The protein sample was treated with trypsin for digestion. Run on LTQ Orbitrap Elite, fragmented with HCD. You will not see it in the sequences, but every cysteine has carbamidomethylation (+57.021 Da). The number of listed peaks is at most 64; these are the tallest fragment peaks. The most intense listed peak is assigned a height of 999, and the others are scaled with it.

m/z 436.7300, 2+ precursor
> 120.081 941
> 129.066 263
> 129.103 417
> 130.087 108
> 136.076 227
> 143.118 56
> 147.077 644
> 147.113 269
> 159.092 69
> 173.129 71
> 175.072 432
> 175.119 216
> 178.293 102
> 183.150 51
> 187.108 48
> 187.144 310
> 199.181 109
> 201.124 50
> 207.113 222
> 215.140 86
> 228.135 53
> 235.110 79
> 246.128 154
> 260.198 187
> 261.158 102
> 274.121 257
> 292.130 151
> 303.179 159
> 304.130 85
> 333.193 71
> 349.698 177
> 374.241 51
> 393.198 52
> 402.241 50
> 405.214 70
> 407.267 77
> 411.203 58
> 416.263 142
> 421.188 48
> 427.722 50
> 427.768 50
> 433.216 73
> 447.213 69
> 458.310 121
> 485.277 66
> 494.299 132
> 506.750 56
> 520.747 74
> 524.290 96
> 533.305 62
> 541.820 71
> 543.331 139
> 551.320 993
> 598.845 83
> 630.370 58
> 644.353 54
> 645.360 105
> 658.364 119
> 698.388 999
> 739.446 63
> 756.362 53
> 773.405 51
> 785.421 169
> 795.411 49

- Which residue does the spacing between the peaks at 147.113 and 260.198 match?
  The residue matching the gap of 113.085 is leucine or isoleucine (L/I), residue mass 113.084.

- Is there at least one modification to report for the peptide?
  The answer is no.

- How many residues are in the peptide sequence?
  8 residues in total.

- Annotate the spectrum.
  147.11: y_1
260.20: y_2
407.27: y_3
494.30: y_4
551.32: y_5
698.39: y_6
349.70: y_6^2
785.42: y_7
175.07: b_2
129.10: y_1-18
130.09: y_1-17
533.31: y_5-18
304.13: b_3-18
147.08: a_2
427.72: p-18^2
207.11: int SF-28
235.11: int SF
274.12: int SFG-18
292.13: int SFG
405.21: int GSFL
120.08: imm F

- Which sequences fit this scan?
  SSFGSFLK
Certainty: near certain, 99%
Other candidates: none found

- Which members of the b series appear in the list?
  b2.

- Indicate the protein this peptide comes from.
  Intraflagellar transport protein 140 homolog (Ift140, E9PY46), residues 189 to 196.

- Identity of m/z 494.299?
  The ion y_4 accounts for m/z 494.299: the last 4 residues (SFLK), charge 1+.

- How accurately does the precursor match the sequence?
  The calculated m/z equals 436.7293; accordingly, the error equals +1.7 ppm.